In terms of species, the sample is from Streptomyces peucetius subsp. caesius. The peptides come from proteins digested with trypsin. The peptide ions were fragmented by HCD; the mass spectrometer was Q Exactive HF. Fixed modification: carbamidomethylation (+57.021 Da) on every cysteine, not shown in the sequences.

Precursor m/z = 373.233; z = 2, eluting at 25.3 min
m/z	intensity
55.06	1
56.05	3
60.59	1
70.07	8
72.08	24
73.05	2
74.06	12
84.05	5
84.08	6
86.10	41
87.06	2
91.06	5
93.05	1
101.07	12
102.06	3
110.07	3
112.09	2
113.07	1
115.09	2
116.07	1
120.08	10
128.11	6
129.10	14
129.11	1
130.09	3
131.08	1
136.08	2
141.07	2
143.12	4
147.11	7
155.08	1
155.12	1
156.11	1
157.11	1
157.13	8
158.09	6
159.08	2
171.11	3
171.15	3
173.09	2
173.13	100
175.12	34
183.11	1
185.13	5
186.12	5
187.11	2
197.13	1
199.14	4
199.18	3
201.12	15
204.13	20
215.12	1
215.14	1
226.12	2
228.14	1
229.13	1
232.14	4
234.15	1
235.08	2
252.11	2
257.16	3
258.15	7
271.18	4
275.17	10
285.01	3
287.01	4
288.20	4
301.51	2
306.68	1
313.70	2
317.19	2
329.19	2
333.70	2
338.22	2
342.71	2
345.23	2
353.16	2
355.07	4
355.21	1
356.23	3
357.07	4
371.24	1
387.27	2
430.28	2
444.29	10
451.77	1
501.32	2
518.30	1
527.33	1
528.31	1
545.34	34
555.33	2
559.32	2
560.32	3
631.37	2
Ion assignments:
* 175.12 = y1 +R
* 288.20 = y2 +I
* 387.27 = y3 +V
* 444.29 = y4 +G
* 545.34 = y5 +T
* 201.12 = b2 +TV
* 157.11 = y1-H2O
* 158.09 = y1-NH3
* 271.18 = y2-NH3
* 527.33 = y5-H2O
* 528.31 = y5-NH3
* 313.70 = y6-H2O^2+
* 183.11 = b2-H2O
* 74.06 = a1
* 173.13 = a2
* 131.08 = TG-CO internal
* 141.07 = TG-H2O internal
* 159.08 = TG internal
* 258.15 = VTG internal
* 72.08 = Imm-V
* 86.10 = Imm-L/I
* 112.09 = Imm-R-NH3
* 129.11 = Imm-R
Ranked matches:
#1 TVTGVIR	95%
Molecular formula: C32H60N10O10
Monoisotopic mass: 744.4494 Da
Cleavages seen: 5 of 6
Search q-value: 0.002
Organism: Streptomyces peucetius
Residues whose order the peaks leave open: T1-V2